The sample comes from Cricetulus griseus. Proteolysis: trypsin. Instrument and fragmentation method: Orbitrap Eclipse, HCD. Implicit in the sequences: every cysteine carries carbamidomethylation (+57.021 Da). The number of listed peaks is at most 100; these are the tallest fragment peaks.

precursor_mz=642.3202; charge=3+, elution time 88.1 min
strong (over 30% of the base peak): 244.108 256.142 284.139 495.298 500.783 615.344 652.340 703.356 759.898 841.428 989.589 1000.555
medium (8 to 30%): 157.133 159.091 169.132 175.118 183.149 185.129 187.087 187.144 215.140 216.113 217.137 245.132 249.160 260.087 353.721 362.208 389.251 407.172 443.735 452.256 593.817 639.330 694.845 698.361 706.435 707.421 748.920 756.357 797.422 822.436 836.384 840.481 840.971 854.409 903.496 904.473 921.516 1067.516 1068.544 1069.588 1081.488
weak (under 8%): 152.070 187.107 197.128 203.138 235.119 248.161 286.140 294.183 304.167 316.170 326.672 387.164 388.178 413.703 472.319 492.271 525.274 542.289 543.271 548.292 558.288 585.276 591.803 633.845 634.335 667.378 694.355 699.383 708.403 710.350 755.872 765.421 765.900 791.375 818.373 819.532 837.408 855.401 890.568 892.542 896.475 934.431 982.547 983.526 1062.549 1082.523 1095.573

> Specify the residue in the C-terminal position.
Arginine, symbol R.

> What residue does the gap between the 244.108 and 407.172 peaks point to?
Measured gap 163.064 versus residue mass 163.063: a match to tyrosine (Y).

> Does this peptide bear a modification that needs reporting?
No, nothing to report.

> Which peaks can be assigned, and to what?
immonium W (159.091), y1 (175.118), a2 (216.113), b2 (244.108), internal DRD (387.164), y3 (389.251), b3 (407.172), y7^2 (443.735), y5 (615.344), y10^2 (639.330), y11-H2O^2 (694.355), y11-NH3^2 (694.845), y11^2 (703.356), y12^2 (759.898), y13^2 (841.428)

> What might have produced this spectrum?
  GWYIQYIDRDPETIR | near certain, 99%